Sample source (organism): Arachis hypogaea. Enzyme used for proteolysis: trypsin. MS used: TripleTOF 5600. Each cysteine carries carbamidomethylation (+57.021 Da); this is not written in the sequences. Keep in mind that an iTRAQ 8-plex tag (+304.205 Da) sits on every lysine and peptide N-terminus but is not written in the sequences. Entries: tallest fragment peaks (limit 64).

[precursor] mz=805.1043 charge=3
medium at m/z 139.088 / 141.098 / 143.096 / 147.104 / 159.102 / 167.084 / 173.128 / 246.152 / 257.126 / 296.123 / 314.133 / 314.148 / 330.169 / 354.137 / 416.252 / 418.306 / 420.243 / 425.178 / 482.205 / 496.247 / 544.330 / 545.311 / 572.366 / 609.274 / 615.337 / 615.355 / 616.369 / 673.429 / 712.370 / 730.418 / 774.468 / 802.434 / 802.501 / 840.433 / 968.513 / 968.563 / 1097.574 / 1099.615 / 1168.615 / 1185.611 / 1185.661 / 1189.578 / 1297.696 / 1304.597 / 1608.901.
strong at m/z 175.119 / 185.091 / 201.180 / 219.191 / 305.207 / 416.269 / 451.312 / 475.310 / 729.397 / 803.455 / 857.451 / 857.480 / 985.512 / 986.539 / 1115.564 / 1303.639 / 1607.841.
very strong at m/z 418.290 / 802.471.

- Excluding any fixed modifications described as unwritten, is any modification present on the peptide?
  No reportable modification.

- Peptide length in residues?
  Number of residues: 20.

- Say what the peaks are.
  418.290 = b1 | 802.471 = b5 | 985.512 = y9 | 175.119 = y1 | 475.310 = b2 | 857.451 = y8 | 729.397 = y7 | 1115.564 = b8 | 185.091 = int(PS) | 986.539 = b7 | 416.269 = y4 | 968.513 = b7-H2O | 296.123 = int(EPS-H2O) | 1185.611 = y11 | 1168.615 = y11-NH3 | 1097.574 = b8-H2O | 615.355 = y6 | 544.330 = y5 | 840.433 = y8-NH3 | 246.152 = y2 | 314.133 = int(EPS) | 673.429 = b4 | 1297.696 = b10-H2O | 712.370 = y7-NH3 | 572.366 = b3

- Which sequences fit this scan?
  IGPTEPSELSIQQNAQGLAR (confidence 99%)

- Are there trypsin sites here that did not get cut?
  No, none.

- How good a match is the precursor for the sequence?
  The theoretical m/z is 805.1045, which gives an error of -0.2 ppm.

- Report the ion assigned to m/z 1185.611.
  The identity of the m/z 1185.611 peak is y11: the last 11 residues (SIQQNAQGLAR), charge 1+.

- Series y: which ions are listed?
  y1, y2, y4, y5, y6, y7, y8, y9 and y11.